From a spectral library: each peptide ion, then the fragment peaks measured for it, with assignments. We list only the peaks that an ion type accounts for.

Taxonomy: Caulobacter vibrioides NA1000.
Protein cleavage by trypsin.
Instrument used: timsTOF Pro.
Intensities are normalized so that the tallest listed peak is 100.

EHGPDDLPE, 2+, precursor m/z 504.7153
[245.110,32] y2
[249.101,3] b2-H2O
[267.107,4] b2
[324.124,5] b3
[328.112,6] int. PDD
[382.666,2] b7^2+
[385.134,2] int. GPDD
[518.201,5] b5-H2O
[536.209,4] b5
[633.223,35] b6-H2O
[651.235,46] b6
[736.325,14] a7
[746.310,20] b7-H2O
[764.319,100] b7
Probability correct: 98%

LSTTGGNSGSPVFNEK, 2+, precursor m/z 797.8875
[284.157,4] b3-H2O
[385.204,5] b4-H2O
[390.199,14] y3
[442.227,6] b5-H2O
[537.265,23] y4
[613.295,3] b7-H2O
[614.272,4] b7-NH3
[631.305,4] b7
[688.824,8] y14-H2O^2+
[689.313,8] y14-NH3^2+
[697.827,10] y14^2+
[700.328,3] b8-H2O
[716.362,3] y6-NH3
[733.387,29] y6
[741.341,7] y15^2+
[820.414,6] y7
[845.355,2] b10-NH3
[877.443,4] y8
[964.472,14] y9
[1040.489,4] b12-H2O
[1078.508,4] y10
[1135.538,5] y11
[1175.526,2] y12-NH3
[1192.552,7] y12
[1293.603,14] y13
[1394.670,15] y14
[1594.772,100] precursor
Probability correct: 99%

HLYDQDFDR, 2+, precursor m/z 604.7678
[223.155,5] a2
[251.154,2] b2
[414.212,2] b3
[437.209,4] y3
[529.245,2] b4
[595.765,3] precursor-H2O^2+
[680.294,4] y5
[772.324,3] b6
[795.327,8] y6
[958.387,38] y7
[1071.474,9] y8
[1208.530,100] precursor
Probability correct: 98%